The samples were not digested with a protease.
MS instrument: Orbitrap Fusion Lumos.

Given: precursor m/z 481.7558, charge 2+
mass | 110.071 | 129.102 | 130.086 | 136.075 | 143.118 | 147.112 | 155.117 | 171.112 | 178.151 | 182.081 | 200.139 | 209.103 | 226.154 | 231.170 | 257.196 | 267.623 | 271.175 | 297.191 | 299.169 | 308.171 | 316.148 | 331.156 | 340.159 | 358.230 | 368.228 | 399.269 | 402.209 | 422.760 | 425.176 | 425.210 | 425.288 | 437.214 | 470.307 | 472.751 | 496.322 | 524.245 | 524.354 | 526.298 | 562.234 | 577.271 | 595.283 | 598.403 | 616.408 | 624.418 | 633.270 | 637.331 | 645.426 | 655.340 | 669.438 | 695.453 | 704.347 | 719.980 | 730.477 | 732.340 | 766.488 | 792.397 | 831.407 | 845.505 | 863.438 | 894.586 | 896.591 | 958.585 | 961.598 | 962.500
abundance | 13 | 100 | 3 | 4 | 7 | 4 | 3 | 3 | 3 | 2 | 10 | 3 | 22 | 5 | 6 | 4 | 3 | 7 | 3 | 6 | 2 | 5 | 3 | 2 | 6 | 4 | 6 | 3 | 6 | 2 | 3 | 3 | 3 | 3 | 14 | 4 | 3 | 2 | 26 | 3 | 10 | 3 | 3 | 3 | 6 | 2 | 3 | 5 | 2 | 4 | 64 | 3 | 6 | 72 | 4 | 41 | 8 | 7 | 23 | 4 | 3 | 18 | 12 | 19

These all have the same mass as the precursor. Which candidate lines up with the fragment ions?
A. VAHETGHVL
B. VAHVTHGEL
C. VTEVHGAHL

It's A: VAHETGHVL. Counting the matched b and y ions gives 12 for A, 6 for B and 2 for C.

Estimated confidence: 0.99
Interpreted peaks: 110.071 [immonium H], 143.118 [a2], 171.112 [b2], 231.170 [y2], 308.171 [b3], 368.228 [y3], 425.176 [int(HETG)], 437.214 [b4], 472.751 [prec-H2O^2], 526.298 [y5], 577.271 [b6-H2O], 595.283 [b6], 637.331 [y6-H2O], 655.340 [y6], 704.347 [a7], 732.340 [b7], 792.397 [y7], 831.407 [b8], 863.438 [y8], 962.500 [prec]